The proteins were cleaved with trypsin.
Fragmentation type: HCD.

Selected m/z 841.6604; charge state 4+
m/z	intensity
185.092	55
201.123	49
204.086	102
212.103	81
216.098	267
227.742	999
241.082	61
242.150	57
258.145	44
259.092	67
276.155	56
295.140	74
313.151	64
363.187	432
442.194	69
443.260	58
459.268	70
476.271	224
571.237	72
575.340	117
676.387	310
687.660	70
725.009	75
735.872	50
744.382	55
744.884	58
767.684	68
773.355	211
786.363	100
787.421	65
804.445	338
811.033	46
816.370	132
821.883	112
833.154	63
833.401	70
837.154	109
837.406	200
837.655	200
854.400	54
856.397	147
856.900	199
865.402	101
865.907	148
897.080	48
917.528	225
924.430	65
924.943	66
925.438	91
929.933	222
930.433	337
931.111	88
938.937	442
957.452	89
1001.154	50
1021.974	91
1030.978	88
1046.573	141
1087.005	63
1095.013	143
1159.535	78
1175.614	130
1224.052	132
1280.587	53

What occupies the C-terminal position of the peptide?
Lysine [K].

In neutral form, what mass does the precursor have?
3362.612 Da [(m/z − 1.00728) × 4].

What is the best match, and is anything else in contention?
SQVEQLNHQNHQQASFPSQEELQTVISEK
How sure: high

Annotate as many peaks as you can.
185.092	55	int. PS
201.123	49	int. TV
204.086	102	n/a
212.103	81	n/a
216.098	267	b(2)
227.742	999	n/a
241.082	61	int. EE-H2O
242.150	57	int. QL
258.145	44	y(2)-H2O
259.092	67	int. EE
276.155	56	y(2)
295.140	74	int. PSQ-H2O
313.151	64	int. PSQ
363.187	432	y(3)
442.194	69	int. PSQE
443.260	58	n/a
459.268	70	y(8) 2+
476.271	224	y(4)
571.237	72	int. PSQEE
575.340	117	y(5)
676.387	310	y(6)
687.660	70	b(18) 3+
725.009	75	n/a
735.872	50	y(13)-NH3 2+
744.382	55	y(13) 2+
744.884	58	y(13) 2+ M+1
767.684	68	n/a
773.355	211	b(20) 3+
786.363	100	b(13) 2+
787.421	65	y(7)-NH3
804.445	338	y(7)
811.033	46	n/a
816.370	132	b(21) 3+
821.883	112	b(14) 2+
833.154	63	n/a
833.401	70	n/a
837.154	109	parent-H2O 4+
837.406	200	parent-NH3 4+
837.655	200	parent-NH3 4+ M+1
854.400	54	n/a
856.397	147	b(15)-H2O 2+
856.900	199	b(15)-H2O 2+ M+1
865.402	101	b(15) 2+
865.907	148	b(15) 2+ M+1
897.080	48	n/a
917.528	225	y(8)
924.430	65	n/a
924.943	66	n/a
925.438	91	n/a
929.933	222	b(16)-H2O 2+
930.433	337	b(24) 3+
931.111	88	n/a
938.937	442	b(16) 2+
957.452	89	n/a
1001.154	50	b(26) 3+
1021.974	91	b(18)-H2O 2+
1030.978	88	b(18) 2+
1046.573	141	y(9)
1087.005	63	n/a
1095.013	143	b(19) 2+
1159.535	78	b(20) 2+
1175.614	130	y(10)
1224.052	132	b(21) 2+
1280.587	53	b(22) 2+

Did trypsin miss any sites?
The peptide contains none.

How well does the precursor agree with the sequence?
Theoretical m/z 841.6605; mass error -0.1 ppm.

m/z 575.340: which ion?
The identity of the m/z 575.340 peak is y(5): the last 5 residues (VISEK), charge 1+.

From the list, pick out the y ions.
y2, y3, y4, y5, y6, y7, y8, y9, y10 and y13.